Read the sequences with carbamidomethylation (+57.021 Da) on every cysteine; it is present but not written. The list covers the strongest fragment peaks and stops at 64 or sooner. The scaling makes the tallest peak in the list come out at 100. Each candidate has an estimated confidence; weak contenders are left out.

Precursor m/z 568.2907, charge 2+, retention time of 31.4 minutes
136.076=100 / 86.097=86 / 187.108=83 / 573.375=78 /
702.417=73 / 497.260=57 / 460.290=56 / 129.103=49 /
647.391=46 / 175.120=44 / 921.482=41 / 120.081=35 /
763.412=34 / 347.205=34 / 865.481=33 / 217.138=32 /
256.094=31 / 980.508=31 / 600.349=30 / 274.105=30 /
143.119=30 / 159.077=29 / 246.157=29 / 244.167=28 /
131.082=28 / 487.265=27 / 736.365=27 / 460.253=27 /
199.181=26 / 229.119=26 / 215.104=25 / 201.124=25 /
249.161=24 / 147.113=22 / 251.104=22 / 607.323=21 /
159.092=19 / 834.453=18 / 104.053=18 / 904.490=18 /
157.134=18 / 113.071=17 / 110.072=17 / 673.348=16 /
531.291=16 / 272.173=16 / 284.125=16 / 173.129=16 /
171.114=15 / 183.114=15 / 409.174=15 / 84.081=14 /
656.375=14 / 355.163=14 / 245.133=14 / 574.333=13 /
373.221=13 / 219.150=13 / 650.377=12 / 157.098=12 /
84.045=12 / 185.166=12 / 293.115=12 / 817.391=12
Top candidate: DVSAYINPTR
Chance of being right: 99%
Modified residues: none
Molecular formula: C49H78N14O17
Monoisotopic mass: 1134.5669 Da
Share of listed intensity explained: 29%
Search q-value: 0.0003
Observed mass: 1134.567 Da
Order not fixed by the main ion series: D1-V2, P8-T9
Peaks accounted for: 86.10 [imm L/I] | 136.08 [imm Y] | 175.12 [y1] | 187.11 [a2] | 215.10 [b2] | 284.13 [b3-H2O] | 355.16 [b4-H2O] | 373.22 [y3] | 487.27 [y4] | 600.35 [y5] | 763.41 [y6] | 834.45 [y7] | 921.48 [y8]

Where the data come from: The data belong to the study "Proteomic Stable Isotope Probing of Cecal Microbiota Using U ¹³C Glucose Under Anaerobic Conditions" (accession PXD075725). Sample details: organism: mouse cecal microbiota; treatment: 100% U-13C glucose labelling; medium: deoxygenated M9 medium with 0.3 g/L sodium thioglycolate; setting: anaerobic incubation. Digestion enzyme: trypsin. MS2 spectra: HCD, acquired on Orbitrap Fusion Lumos.